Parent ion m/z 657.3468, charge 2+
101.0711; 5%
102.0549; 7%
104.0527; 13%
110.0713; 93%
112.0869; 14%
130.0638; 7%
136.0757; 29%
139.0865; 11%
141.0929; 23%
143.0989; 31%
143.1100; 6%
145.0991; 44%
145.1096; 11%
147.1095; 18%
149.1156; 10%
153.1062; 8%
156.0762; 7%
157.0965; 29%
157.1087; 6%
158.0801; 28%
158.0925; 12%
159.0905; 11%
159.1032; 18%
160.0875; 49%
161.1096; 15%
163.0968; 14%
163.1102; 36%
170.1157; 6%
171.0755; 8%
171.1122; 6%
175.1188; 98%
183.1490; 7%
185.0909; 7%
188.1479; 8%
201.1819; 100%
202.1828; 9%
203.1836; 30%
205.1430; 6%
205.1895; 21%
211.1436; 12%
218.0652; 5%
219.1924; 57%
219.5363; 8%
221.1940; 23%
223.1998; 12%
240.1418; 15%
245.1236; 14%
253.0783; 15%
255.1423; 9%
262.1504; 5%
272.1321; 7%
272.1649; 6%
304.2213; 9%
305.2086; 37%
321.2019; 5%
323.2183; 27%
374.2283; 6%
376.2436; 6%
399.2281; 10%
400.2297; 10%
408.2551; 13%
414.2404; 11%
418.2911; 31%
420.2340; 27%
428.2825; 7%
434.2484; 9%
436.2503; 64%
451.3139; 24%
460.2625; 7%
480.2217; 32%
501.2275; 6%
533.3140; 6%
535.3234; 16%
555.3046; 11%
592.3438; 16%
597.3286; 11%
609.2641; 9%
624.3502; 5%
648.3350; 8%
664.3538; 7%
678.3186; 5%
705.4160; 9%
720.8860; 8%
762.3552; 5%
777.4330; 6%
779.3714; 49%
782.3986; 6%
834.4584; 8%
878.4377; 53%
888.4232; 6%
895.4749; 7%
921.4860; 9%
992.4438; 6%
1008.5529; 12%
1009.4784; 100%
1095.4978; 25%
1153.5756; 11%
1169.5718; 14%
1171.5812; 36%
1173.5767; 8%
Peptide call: (itraq8)-MVGIESMSR - 0.99
Modified residues: an iTRAQ 8-plex tag on the N-terminus
Molecular formula: C47[13C]7H96N15[15N]O17S2
Calculated mass: 1312.6786 Da
Precursor mass error: +0.3 ppm
Share of listed intensity explained: 25%
Bonds covered: 8 of 8
Protein match: Dolichyl-diphosphooligosaccharide-protein glycosyltransferase subunit TMEM258 (C7M84_000874, A0A423TV77)
Taxon: Penaeus vannamei
Precursor neutral mass: 1312.679 Da
Order not fixed by the main ion series: none
Fragment assignments: y1 at 175.1188, b1 at 436.2503, y8 at 878.4377, y7 at 779.3714, y4 at 480.2217, b3 at 592.3438, b2 at 535.3234, R-NH3 immonium at 112.0869, y2-NH3 at 245.1236, a1 at 408.2551, M immonium at 104.0527, y1-NH3 at 158.0925, b4 at 705.4160, b6 at 921.4860, y5 at 609.2641, precursor-H2O²⁺ at 648.3350, b5 at 834.4584, E immonium at 102.0549, y1-H2O at 157.1087, y2 at 262.1504, y7-NH3 at 762.3552

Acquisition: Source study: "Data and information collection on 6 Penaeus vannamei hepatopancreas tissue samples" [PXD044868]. Organism(s): Penaeus vannamei. Conditions of this sample: material: hepatopancreas; treatment: white spot syndrome virus infection; time: 12 h post infection. The peptides come from proteins digested with trypsin. Run on Q Exactive HF.